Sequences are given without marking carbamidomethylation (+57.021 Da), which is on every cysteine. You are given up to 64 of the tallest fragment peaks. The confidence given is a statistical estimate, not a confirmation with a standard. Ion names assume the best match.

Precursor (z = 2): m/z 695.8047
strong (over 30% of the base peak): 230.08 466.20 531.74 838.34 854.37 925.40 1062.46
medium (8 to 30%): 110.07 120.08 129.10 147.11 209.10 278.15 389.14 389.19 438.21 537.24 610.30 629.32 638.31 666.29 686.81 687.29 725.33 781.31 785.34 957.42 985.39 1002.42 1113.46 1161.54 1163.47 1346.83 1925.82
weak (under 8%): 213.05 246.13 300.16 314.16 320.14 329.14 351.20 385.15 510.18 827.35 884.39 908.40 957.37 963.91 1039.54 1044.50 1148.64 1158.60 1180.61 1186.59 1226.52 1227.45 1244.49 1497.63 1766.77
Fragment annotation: 147.11: y1 +K; 278.15: y2 +M; 610.30: y5 +GFQ; 725.33: y6 +D; 854.37: y7 +E; 925.40: y8 +A; 1062.46: y9 +H; 531.74: y9(2+); 1161.54: y10 +V; 230.08: b2 +DN; 329.14: b3 +V; 466.20: b4 +H; 537.24: b5 +A; 666.29: b6 +E; 781.31: b7 +D; 838.34: b8 +G; 985.39: b9 +F; 1113.46: b10 +Q; 1244.49: b11 +M; 129.10: y1-18; 389.19: y3-17; 213.05: b2-17; 1227.45: b11-17; 438.21: a4; 686.81: precursor-18(2+); 687.29: precursor-17(2+); 209.10: internal HA; 110.07: immonium H; 120.08: immonium F
Call: DNVHAEDGFQMK - confident
Modifications: none
Molecular formula: C58H87N17O21S
Precursor mass error: -2.5 ppm
Explained intensity: 78%
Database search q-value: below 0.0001
Source protein: Heat shock protein beta-9 (A0A4X1U196)
Protein positions: 46-57
Precursor neutral mass: 1389.595 Da

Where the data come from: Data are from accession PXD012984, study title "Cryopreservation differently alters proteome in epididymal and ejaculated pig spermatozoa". Sample organism: Sus scrofa domesticus. The sample: material: spermatozoa. The protease used was trypsin. MS/MS acquired on TripleTOF 5600.